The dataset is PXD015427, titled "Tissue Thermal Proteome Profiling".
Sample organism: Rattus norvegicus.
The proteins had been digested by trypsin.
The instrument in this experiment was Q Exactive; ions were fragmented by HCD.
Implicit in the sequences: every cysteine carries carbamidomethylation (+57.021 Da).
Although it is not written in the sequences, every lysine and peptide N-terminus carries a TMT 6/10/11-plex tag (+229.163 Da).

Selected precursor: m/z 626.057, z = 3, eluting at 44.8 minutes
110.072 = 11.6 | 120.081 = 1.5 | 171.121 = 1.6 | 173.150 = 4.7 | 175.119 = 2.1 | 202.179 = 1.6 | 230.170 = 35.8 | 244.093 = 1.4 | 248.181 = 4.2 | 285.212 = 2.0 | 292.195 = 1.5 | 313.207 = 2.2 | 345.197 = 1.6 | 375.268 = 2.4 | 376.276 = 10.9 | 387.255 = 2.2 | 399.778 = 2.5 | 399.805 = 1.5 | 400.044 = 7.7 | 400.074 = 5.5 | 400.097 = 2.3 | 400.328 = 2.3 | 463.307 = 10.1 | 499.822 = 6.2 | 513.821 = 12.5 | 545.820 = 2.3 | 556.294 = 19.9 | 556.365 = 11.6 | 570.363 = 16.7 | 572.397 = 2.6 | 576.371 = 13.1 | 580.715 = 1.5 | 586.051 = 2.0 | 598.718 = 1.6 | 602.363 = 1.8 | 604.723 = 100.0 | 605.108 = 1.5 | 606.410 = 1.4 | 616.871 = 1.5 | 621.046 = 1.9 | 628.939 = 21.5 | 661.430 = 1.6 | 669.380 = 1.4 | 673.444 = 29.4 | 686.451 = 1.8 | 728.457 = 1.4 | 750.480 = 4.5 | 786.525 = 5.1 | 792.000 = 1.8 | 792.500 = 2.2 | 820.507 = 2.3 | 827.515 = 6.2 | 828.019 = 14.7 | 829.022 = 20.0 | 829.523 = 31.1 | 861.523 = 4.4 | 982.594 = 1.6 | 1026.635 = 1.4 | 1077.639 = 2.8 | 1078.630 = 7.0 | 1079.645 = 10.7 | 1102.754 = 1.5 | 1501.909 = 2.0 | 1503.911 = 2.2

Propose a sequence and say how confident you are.
M[Oxidation]QDIKLPLSK (high)

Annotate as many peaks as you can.
376.28 y1 +K, 463.31 y2 +S, 673.44 y4 +PL, 786.53 y5 +L, 572.40 y6++ +K, 628.94 y7++ +I, 686.45 y8++ +D, 750.48 y9++ +Q, 545.82 b5++, 602.36 b6++ +L, 556.29 b3-CH4SO, 669.38 b4-CH4SO, 1026.64 b5-CH4SO, 604.72 parent-CH4SO+++, 230.17 whole tag

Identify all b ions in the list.
b5 and b6.

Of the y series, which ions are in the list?
y1, y2, y4, y5, y6, y7, y8 and y9.

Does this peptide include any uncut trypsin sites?
Total missed: 1 (after K5).

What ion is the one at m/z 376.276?
You are looking at y1 at m/z 376.276, which corresponds to the last residue (K), charge 1+.